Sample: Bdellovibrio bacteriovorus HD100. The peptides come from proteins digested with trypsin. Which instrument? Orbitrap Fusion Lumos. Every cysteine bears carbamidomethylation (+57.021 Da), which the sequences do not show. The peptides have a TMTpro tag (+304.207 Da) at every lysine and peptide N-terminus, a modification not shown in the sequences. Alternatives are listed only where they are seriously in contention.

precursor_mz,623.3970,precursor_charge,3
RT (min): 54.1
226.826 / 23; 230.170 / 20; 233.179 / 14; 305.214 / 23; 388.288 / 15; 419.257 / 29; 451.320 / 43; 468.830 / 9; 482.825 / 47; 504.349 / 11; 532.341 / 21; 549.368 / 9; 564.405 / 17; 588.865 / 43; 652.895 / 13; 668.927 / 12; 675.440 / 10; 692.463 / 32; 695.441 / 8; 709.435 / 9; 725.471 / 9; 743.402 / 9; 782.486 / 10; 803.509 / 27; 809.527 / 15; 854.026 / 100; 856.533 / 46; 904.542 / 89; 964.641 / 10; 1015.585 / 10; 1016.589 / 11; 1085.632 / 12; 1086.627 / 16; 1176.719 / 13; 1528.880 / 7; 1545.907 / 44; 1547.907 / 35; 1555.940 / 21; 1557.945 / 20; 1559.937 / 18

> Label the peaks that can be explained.
whole tag = 305.214, b1 = 419.257, y1 = 451.320, b3++ = 482.825, a2 = 504.349, b2 = 532.341, y2 = 564.405, b5++ = 588.865, b6++ = 652.895, y6++ = 668.927, y3-NH3 = 675.440, y3 = 692.463, b7++ = 709.435, y7++ = 725.471, y5 = 904.542, b3 = 964.641, b5 = 1176.719

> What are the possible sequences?
NIKPDQLK (firm)

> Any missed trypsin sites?
Zero missed sites.

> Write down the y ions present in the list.
y1, y2, y3, y5, y6 and y7.